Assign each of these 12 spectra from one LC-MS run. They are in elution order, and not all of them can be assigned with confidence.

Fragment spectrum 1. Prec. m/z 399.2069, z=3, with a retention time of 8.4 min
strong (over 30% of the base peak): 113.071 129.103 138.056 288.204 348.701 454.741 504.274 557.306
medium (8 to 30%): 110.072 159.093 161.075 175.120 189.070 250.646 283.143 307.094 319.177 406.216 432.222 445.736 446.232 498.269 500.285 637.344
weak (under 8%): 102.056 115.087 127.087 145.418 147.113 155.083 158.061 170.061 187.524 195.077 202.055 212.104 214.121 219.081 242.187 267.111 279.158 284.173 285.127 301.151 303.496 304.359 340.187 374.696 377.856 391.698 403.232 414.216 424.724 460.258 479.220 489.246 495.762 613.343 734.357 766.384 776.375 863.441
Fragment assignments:
175.12,y1
348.70,y5++
406.22,y6++
454.74,y7++
303.50,y7+++
504.27,y8++
189.07,b2
340.19,y5-NH3++
445.74,y7-H2O++
446.23,y7-NH3++
495.76,y8-NH3++
161.08,a2
734.36,internal PDHVRE
102.06,E immonium
110.07,H immonium
Assignment: GMVPDHVRER
Confidence in the match: 95%
Other contenders: none found
Mods: none; Calculated monoisotopic mass: 1194.5928 Da; Matched intensity: 41%; Protein: Phosphopantetheine adenylyltransferase (coaD, A0A4P6HKE6); Protein positions: 148-157

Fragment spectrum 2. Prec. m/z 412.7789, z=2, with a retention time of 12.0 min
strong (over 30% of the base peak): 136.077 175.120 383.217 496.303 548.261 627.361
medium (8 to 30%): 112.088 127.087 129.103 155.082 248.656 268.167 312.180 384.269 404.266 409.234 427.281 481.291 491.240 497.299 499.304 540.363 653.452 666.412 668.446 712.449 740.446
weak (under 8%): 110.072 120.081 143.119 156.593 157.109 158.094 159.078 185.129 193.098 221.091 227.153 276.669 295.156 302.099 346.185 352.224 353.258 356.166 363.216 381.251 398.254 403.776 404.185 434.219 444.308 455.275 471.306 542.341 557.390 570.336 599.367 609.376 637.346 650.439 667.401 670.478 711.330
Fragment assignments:
175.12,y1
444.31,y3
557.39,y4
670.48,y5
384.27,y6++
155.08,b2
268.17,b3
381.25,b4
650.44,b6
157.11,y1-H2O
158.09,y1-NH3
427.28,y3-NH3
540.36,y4-NH3
653.45,y5-NH3
127.09,a2
353.26,a4
403.78,precursor-H2O++
404.27,precursor-NH3++
112.09,R-NH3 immonium
Assignment: GPLILRR
Confidence in the match: 80%
Other contenders: none found
Probable co-eluting peptide: RLAGTAGILAHR (3+, m/z 412.59): y2 312.18, y3 383.22, b4 398.25, y4 496.30, b5 499.30, b6 570.34, b7 627.36, y6 666.41, b8 740.45

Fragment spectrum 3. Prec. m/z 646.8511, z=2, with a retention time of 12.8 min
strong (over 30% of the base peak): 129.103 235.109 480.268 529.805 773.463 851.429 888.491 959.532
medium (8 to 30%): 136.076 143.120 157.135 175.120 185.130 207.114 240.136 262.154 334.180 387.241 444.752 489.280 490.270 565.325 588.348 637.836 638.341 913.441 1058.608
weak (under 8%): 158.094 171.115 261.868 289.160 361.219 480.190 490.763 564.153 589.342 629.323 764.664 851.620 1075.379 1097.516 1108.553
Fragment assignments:
175.12,y1
262.15,y2
851.43,y7
490.27,y8++
1108.55,y9
185.13,b2
158.09,y1-NH3
361.22,b7-H2O++
157.14,a2
637.84,precursor-H2O++
638.34,precursor-NH3++
136.08,Y immonium
Assignment: ALEKPISYESR
Confidence in the match: 80%
Other contenders: none found

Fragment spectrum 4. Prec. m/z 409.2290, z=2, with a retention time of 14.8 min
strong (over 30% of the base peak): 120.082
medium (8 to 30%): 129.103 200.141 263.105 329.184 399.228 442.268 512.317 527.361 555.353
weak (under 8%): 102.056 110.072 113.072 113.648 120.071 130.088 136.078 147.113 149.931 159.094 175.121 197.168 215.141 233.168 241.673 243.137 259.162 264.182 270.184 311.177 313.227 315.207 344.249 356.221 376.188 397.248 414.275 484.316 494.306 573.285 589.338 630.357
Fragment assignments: no assignments
Assignment: unidentified

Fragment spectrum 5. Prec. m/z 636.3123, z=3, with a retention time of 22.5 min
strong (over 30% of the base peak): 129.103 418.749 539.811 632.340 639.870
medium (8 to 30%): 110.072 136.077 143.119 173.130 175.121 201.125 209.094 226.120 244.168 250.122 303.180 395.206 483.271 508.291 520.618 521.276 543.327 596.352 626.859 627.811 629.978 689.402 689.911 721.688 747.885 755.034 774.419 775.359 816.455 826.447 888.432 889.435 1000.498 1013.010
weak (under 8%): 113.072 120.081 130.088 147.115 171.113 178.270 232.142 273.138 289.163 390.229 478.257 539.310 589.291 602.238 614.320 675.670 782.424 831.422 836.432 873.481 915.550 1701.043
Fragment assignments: no assignments
Assignment: none found

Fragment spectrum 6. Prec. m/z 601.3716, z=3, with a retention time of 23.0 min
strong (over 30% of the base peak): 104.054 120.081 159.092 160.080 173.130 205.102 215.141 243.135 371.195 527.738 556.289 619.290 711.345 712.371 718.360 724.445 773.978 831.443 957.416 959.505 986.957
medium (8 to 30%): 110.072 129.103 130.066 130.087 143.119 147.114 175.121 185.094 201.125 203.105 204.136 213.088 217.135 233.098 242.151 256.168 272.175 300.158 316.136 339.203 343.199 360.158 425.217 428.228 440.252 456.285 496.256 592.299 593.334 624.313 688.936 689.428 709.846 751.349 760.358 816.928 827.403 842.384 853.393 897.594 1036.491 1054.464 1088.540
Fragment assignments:
147.11,y1
897.59,y8
724.45,y14++
773.98,y15++
256.17,b3
129.10,y1-H2O
130.09,y1-NH3
110.07,H immonium
Assignment: AAIVAGATHIIIGRPITK
Confidence in the match: 60%
Other contenders: none found
Probable co-eluting peptide: FPDMSQAYSR (2+, m/z 601.27): y1 175.12, b3 360.16, y3 425.22, y4 496.26, y5 624.31, y6 711.35, y7 842.38, y8 957.42, y9 1054.46

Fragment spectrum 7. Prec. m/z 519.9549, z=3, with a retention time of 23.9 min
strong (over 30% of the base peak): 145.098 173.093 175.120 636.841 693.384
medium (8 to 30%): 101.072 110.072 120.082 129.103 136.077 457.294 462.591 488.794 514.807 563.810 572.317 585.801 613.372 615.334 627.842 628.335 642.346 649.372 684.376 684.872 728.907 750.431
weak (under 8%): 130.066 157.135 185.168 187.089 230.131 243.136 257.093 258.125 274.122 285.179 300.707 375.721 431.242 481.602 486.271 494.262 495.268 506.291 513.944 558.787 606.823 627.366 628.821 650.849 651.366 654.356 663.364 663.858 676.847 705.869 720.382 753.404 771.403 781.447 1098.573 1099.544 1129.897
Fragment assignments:
175.12,y1
300.71,y4++
457.29,y7++
514.81,y8++
572.32,y9++
636.84,y10++
693.38,y11++
462.59,y11+++
728.91,y12++
486.27,y12+++
173.09,b2
506.29,y8-NH3++
563.81,y9-NH3++
627.84,y10-H2O++
628.34,y10-NH3++
684.38,y11-H2O++
684.87,y11-NH3++
720.38,y12-NH3++
145.10,a2
513.94,precursor-H2O+++
243.14,internal LE
Assignment: TALEDDLAERLRR
Confidence in the match: 98%
Other contenders: none found
Mods: none; Calculated monoisotopic mass: 1556.8271 Da; Matched intensity: 61%; Protein: GTPase Der (der, A0A4P6HIC9); Protein positions: 97-109

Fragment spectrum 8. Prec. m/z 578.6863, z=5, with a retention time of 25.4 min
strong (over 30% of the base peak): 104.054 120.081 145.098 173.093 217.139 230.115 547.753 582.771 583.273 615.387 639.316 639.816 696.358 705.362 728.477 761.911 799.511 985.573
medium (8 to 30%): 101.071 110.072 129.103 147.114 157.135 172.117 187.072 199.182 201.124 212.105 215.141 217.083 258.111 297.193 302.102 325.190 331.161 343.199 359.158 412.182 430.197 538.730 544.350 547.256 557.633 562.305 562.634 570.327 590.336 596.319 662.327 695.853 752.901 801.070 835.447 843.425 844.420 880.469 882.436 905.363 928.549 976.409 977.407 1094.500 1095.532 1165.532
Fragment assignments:
147.11,y1
590.34,y11++
705.36,y13++
761.91,y14++
835.45,y15++
801.07,y22+++
882.44,y24+++
129.10,y1-H2O
201.12,y2-NH3
570.33,y6-NH3
696.36,y13-H2O++
752.90,y14-H2O++
217.14,a2
101.07,Q immonium
104.05,M immonium
110.07,H immonium
120.08,F immonium
Assignment: MIDESQRSSDAFIDDDRIHAALANAK
Confidence in the match: 90%
Other contenders: none found
Mods: none; Calculated monoisotopic mass: 2888.3723 Da; Matched intensity: 30%; Protein: [FeFe] hydrogenase H-cluster radical SAM maturase HydG (C3Y92_05405, A0A4P6HZ97); Protein positions: 1-26

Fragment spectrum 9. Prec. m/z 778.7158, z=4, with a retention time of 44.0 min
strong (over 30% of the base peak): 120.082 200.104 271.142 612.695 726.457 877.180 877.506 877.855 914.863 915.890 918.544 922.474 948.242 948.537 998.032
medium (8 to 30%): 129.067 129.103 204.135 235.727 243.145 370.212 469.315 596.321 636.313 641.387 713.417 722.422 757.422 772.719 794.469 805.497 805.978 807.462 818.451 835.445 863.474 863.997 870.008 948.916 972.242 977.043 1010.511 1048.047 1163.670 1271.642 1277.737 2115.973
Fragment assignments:
204.14,y2
726.46,y14++
805.50,y16++
870.01,y17++
918.54,y18++
612.70,y18+++
877.18,y26+++
914.86,y27+++
129.07,b2
200.10,b3
271.14,b4
370.21,b5
1163.67,b13
1277.74,b26++
129.10,y1-H2O
757.42,y8-NH3
807.46,b9-H2O
977.04,b21-NH3++
243.15,a4
877.51,y26+++ isotope
Assignment: GAAAVLADRPLAGLPEGTPVLLVRDTVAALGK
Confidence in the match: 90%
Other contenders: none found
Mods: none; Calculated monoisotopic mass: 3110.7816 Da; Matched intensity: 50%; Protein: UDP-N-acetylmuramoyl-tripeptide--D-alanyl-D-alanine ligase (murF, A0A4V0YQL1); Protein positions: 63-94

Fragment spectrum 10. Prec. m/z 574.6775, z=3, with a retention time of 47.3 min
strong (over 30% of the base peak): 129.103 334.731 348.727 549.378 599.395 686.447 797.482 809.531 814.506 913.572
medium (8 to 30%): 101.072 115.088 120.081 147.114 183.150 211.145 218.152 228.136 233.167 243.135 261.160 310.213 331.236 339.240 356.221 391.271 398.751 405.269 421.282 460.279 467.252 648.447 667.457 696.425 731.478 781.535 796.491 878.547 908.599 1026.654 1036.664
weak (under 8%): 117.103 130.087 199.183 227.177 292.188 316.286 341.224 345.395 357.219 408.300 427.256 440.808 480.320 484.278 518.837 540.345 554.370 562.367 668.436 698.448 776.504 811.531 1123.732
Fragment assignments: no assignments
Assignment: unassigned
Some peaks fit a peptide that may have been co-isolated: FIKPLPLVQLLELAK (3+, m/z 574.71): y1 147.11, y2 218.15, b2 261.16, y3 331.24, y4 460.28, b5 599.40, y6 686.45, b7 809.53, y7 814.51, b8 908.60, y8 913.57, y9 1026.65

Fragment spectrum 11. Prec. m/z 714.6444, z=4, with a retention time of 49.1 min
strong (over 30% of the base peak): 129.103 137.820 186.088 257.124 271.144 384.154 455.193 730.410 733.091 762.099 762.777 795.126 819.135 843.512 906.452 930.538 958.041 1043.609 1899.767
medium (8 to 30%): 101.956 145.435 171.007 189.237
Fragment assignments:
730.41,y6
930.54,y8
1043.61,y9
958.04,y18++
762.10,y22+++
795.13,y23+++
384.15,b4-H2O
455.19,b5-H2O
186.09,internal GQ
257.12,internal GQA
271.14,internal AQA
Assignment: ESGQAVAQAVGAMKDIAGKISIIEEIAR
Confidence in the match: 60%
Other contenders: none found

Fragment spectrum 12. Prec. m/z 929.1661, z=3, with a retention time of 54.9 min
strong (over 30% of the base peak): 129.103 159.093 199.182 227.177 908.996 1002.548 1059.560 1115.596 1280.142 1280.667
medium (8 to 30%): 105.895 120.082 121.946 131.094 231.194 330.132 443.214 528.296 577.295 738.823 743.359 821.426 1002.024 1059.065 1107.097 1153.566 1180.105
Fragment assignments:
909.00,y17++
1002.02,y18++
1059.07,y19++
1115.60,y20++
1180.11,y21++
1280.14,y23++
227.18,b2
1107.10,y20-NH3++
199.18,a2
443.21,internal IAEE
159.09,W immonium
1059.56,y19++ isotope
Assignment: LIAEELNWPAVAARLEAVYEKTLGE
Confidence in the match: 90%
Other contenders: none found
Mods: none; Calculated monoisotopic mass: 2784.4698 Da; Matched intensity: 57%; Protein: Glycosyl transferase (C3Y92_01140, A0A4P6HHF6); Protein positions: 366-390

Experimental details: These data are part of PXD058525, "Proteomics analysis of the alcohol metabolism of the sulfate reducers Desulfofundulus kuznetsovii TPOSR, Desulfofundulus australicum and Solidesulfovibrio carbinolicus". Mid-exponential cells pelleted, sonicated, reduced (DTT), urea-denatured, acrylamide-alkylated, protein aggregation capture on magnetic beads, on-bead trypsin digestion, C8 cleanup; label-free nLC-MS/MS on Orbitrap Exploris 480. Sample details: material: cells; genotype: wild type; treatment: electron donor: ethanol; dose: 20 mM; medium: sulfate basal medium with cobalt and vitamin B12; time: mid-exponential phase. Proteolytic enzyme: trypsin. The mass spectrometer used was Orbitrap Exploris 480, with HCD as the fragmentation method.